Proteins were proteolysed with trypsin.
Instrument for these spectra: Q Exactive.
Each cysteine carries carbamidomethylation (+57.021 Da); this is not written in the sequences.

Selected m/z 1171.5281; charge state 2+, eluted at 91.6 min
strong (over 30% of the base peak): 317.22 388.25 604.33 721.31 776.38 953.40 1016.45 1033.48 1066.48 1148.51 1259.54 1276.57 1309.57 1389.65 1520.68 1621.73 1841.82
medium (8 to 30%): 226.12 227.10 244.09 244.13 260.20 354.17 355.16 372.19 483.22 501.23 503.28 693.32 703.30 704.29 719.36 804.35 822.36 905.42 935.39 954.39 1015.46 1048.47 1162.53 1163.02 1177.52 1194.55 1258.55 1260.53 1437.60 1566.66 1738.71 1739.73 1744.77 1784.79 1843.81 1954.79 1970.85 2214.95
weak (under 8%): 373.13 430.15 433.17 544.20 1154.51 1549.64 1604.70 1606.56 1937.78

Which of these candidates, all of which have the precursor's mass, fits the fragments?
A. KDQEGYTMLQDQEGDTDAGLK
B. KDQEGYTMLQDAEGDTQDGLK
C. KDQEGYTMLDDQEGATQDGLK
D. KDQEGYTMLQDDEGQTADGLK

Answer: A

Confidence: 0.99
Marked peaks: 226.12 is b2-H2O | 227.10 is b2-NH3 | 244.09 is DQ internal | 244.13 is b2 | 260.20 is y2 | 317.22 is y3 | 354.17 is b3-H2O | 355.16 is b3-NH3 | 372.19 is b3 | 373.13 is DQE internal | 388.25 is y4 | 430.15 is DQEG internal | 483.22 is b4-H2O | 501.23 is b4 | 503.28 is y5 | 604.33 is y6 | 693.32 is a6 | 703.30 is b6-H2O | 704.29 is b6-NH3 | 719.36 is y7 | 721.31 is b6 | 776.38 is y8 | 804.35 is b7-H2O | 822.36 is b7 | 905.42 is y9 | 935.39 is b8-H2O | 953.40 is b8 | 1015.46 is y10-H2O | 1016.45 is y10-NH3 | 1033.48 is y10 | 1048.47 is b9-H2O | 1066.48 is b9 | 1148.51 is y11 | 1162.53 is precursor-H2O++ | 1163.02 is precursor-NH3++ | 1177.52 is b10-NH3 | 1194.55 is b10 | 1258.55 is y12-H2O | 1259.54 is y12-NH3 | 1276.57 is y12 | 1309.57 is b11 | 1389.65 is y13 | 1520.68 is y14 | 1549.64 is b13-NH3 | 1566.66 is b13 | 1604.70 is y15-NH3 | 1621.73 is y15 | 1738.71 is b15 | 1739.73 is b15 13C | 1784.79 is y16 | 1841.82 is y17 | 1937.78 is b17-NH3 | 1954.79 is b17 | 1970.85 is y18